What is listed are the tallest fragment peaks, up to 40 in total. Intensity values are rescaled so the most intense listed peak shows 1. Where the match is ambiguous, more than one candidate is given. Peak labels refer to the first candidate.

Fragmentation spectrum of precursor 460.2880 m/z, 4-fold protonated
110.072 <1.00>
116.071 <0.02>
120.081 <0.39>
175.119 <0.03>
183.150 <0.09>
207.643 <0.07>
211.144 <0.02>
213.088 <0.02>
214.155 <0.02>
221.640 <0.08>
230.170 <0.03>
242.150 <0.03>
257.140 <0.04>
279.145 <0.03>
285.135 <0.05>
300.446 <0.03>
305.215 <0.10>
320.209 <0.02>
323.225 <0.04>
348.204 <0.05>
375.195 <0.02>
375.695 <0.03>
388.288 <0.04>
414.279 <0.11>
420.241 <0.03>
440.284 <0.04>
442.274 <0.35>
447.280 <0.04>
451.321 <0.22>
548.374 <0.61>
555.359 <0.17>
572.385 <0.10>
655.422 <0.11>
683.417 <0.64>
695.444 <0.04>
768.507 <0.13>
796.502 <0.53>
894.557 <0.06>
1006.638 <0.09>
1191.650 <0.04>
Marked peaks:
110.072	imm(H)
120.081	imm(F)
183.150	internal IP-CO
211.144	internal IP
214.155	internal LQ-CO
221.640	b1++
242.150	internal LQ
257.140	internal HF-CO
285.135	internal HF
305.215	intact tag
348.204	internal PIH
414.279	a1+
442.274	b1+
447.280	b5++
451.321	y1+
548.374	y2+
555.359	b2+
655.422	a3+
683.417	b3+
695.444	y3+
768.507	a4+
796.502	b4+
1006.638	b6+
First choice: [TMTpro]-HLQIPIHFPK[TMTpro]
Est. probability: 0.99
Modified residues: a TMTpro tag on the N-terminus and a TMTpro tag on K10
Chemical formula: C76[13C]14H142N18[15N]4O18
Intensity explained: 88%
Bonds covered: 9 of 9
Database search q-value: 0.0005
Taxon: Homo sapiens
Observed mass: 1837.123 Da
Peptide ends: one end was not made by the enzyme
Order taken from the database: none

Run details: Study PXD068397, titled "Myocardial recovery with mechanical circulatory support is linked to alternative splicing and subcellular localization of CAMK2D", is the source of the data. Derived from Homo sapiens. The proteins had been digested by trypsin. Instrument: Q Exactive HF-X. Where isotope peaks gave a fragment's charge, it was converted to its singly charged m/z.